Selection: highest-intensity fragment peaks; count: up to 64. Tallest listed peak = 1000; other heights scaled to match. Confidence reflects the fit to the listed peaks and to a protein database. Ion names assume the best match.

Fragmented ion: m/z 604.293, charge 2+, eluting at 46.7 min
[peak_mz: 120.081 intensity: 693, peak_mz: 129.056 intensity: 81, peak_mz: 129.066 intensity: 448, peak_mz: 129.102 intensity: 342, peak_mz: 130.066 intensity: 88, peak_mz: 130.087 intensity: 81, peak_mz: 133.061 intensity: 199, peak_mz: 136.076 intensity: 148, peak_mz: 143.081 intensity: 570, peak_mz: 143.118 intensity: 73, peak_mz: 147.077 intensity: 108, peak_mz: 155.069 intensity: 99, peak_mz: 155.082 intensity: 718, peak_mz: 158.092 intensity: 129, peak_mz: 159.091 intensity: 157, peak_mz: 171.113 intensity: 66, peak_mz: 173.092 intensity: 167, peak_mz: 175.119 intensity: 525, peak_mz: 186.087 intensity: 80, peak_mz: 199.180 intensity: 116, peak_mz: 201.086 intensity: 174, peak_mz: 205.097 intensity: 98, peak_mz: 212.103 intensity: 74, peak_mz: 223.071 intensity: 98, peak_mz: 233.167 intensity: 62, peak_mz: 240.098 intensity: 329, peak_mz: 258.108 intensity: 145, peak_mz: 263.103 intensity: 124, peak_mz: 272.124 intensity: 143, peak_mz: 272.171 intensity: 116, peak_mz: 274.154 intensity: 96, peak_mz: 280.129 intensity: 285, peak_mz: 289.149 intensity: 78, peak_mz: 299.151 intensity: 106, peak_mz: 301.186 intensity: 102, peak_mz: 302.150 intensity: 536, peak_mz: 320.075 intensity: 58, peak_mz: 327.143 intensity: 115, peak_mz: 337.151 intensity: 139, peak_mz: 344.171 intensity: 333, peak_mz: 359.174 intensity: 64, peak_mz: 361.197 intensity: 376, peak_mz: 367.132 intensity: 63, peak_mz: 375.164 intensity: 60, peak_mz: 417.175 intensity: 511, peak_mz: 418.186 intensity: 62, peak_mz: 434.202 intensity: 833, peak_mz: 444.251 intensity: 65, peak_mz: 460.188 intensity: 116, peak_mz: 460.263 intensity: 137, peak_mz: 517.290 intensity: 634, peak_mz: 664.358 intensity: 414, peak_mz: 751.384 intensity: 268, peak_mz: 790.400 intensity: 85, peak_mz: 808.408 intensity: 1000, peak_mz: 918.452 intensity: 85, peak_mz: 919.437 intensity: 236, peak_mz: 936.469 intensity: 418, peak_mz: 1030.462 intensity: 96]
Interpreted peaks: {"y1": 175.119, "y2": 361.197, "y3": 460.263, "y4": 517.290, "y5": 664.358, "y6": 751.384, "y7": 808.408, "y8": 936.469, "b2": 143.081, "b3": 272.124, "y1-NH3": 158.092, "y2-NH3": 344.171, "y7-H2O": 790.400, "y8-H2O": 918.452, "y8-NH3": 919.437, "internal AE-CO": 173.092, "internal QG": 186.087, "internal AE": 201.086, "internal FG": 205.097, "internal EQ-H2O": 240.098, "internal EQ": 258.108, "Imm-F": 120.081, "Imm-W": 159.091}
Peptide matches:
- AAEQGSFGVWR [0.90]
Modifications: none
Elemental formula: C54H78N16O16
Matched intensity: 53%
Backbone bonds with an ion: 9 of 10
Neutral mass: 1206.571 Da
Peptide ends: one end was not made by the enzyme
Order taken from the database: none

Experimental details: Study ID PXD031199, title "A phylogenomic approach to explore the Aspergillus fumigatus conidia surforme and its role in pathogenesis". Recorded for this sample: material: conidial surface peptides (trypsin shaving); medium: potato dextrose agar. The proteins were cleaved with trypsin. Instrument = Q Exactive HF.